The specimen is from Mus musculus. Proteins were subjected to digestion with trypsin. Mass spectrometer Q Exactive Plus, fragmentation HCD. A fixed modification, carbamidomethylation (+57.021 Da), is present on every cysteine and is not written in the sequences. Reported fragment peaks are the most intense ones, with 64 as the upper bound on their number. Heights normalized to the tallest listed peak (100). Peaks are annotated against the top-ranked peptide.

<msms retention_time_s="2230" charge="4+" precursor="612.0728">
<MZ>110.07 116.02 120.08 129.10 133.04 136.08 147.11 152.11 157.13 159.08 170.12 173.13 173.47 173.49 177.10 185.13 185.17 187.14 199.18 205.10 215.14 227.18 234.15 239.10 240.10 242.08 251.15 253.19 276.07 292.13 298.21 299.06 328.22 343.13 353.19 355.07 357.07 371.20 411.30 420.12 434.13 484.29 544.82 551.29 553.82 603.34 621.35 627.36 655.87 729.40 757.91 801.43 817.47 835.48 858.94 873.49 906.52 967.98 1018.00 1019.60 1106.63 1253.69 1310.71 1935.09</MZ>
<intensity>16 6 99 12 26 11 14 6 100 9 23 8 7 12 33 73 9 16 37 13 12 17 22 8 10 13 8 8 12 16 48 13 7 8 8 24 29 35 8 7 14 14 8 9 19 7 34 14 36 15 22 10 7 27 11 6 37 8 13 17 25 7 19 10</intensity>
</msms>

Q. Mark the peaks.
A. [(110.07, "Imm-H"), (120.08, "Imm-F"), (129.10, "y1-18"), (133.04, "Imm-C(cam)"), (147.11, "y1"), (157.13, "a2"), (159.08, "int(TG)"), (177.10, "y3-18(2+)"), (185.13, "b2"), (187.14, "int(IT-28)"), (199.18, "int(IL-28)"), (205.10, "int(GF)"), (215.14, "int(IT)"), (227.18, "int(IL)"), (234.15, "y2"), (251.15, "int(HL)"), (276.07, "int(CD)"), (292.13, "int(SGF)"), (298.21, "b3"), (328.22, "int(LIT)"), (353.19, "y3-18"), (371.20, "y3"), (411.30, "b4"), (420.12, "int(GCDS)"), (434.13, "int(TGCD)"), (484.29, "y4"), (544.82, "y9-18(2+)"), (553.82, "y9(2+)"), (603.34, "y5-18"), (621.35, "y5"), (627.36, "y10(2+)"), (655.87, "y11(2+)"), (729.40, "b7"), (757.91, "y13(2+)"), (801.43, "y14(2+)"), (817.47, "y6-18"), (835.48, "y6"), (858.94, "y15(2+)"), (906.52, "y7"), (1018.00, "y18(2+)"), (1019.60, "y8"), (1106.63, "y9"), (1253.69, "y10"), (1310.71, "y11")]

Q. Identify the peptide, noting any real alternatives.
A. AILITGCDSGFGFSLAK(hib)HLHSK
Assignment confidence: good
Runners-up: none in contention

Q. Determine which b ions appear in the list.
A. b2, b3, b4 and b7.

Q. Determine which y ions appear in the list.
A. y1, y2, y3, y4, y5, y6, y7, y8, y9, y10, y11, y13, y14, y15 and y18.

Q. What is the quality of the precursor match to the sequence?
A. Theoretical m/z 612.0703; mass error +4.0 ppm.

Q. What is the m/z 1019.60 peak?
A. The peak at m/z 1019.60 is assigned to y8, which represents the last 8 residues (LAKHLHSK), charge 1+.